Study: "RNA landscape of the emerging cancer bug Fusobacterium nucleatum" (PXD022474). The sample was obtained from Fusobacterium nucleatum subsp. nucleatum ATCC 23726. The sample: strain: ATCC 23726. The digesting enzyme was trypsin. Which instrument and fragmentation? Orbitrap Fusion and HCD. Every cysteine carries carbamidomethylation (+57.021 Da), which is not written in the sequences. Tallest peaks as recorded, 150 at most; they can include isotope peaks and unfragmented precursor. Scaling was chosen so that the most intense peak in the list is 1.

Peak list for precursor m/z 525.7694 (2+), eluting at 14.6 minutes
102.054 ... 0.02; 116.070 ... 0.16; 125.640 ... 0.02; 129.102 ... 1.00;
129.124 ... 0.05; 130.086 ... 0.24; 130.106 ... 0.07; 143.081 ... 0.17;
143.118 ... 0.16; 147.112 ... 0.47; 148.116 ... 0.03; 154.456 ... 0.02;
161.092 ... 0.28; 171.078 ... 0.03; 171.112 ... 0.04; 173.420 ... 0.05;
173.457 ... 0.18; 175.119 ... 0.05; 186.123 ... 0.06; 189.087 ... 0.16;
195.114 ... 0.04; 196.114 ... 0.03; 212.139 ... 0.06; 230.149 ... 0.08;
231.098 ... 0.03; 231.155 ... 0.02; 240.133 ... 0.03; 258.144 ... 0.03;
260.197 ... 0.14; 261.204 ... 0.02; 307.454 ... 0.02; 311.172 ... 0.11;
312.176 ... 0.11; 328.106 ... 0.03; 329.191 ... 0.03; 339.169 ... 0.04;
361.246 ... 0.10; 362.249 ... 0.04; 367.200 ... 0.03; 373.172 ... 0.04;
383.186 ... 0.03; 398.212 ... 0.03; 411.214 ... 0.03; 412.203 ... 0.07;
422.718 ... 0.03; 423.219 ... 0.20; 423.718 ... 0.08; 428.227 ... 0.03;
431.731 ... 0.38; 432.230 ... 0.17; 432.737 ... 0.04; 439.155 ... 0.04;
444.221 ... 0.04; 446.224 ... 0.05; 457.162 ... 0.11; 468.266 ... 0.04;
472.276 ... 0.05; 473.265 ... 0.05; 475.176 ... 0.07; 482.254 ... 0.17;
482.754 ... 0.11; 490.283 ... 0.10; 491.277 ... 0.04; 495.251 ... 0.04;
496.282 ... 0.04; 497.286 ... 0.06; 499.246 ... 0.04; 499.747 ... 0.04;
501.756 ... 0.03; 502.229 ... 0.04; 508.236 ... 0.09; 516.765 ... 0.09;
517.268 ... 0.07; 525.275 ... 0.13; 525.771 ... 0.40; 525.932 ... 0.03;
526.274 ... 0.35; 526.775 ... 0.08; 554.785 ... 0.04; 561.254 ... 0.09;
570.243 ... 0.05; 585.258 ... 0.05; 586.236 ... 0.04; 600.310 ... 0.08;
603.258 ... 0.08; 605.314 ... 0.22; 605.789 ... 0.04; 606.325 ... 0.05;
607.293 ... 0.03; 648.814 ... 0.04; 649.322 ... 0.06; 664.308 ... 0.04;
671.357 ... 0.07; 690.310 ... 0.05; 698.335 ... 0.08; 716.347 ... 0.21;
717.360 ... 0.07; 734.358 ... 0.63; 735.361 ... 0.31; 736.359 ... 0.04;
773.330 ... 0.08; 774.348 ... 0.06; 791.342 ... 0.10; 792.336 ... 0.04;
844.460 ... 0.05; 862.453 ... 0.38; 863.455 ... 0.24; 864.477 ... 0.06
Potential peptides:
- STKEDETIK (near certain)
Modifications: none | Calculated mass: 1049.5241 Da | Error: +0.2 ppm | Measured neutral mass: 1049.524 Da | Residues the ladder does not order: none
Annotation: E immonium = 102.05 | y1-H2O = 129.10 | y1-NH3 = 130.09 | y1-H2O+i = 130.11 | y1 = 147.11 | y1+i = 148.12 | a2 = 161.09 | b2-H2O = 171.08 | b2 = 189.09 | int TK-H2O = 212.14 | int TK = 230.15 | int ET = 231.10 | int TK+i = 231.16 | int KE-H2O = 240.13 | int KE = 258.14 | y2 = 260.20 | y3 = 361.25 | y3+i = 362.25 | int KED = 373.17 | y7-NH3^2 = 423.22 | y7-NH3^2+i = 423.72 | y7^2 = 431.73 | y7^2+i = 432.23 | b4 = 446.22 | y4-H2O = 472.28 | y4-NH3 = 473.27 | y8^2 = 482.25 | y8^2+i = 482.75 | y4 = 490.28 | p-H2O^2 = 516.77 | p-H2O^2+i = 517.27 | p^2 = 525.77 | p^2+i = 526.27 | p^2+2i = 526.78 | b5 = 561.25 | y5 = 605.31 | y6-H2O = 716.35 | y6 = 734.36 | y6+i = 735.36 | y6+2i = 736.36 | b7-H2O = 773.33 | b7 = 791.34 | y7 = 862.45 | y7+i = 863.46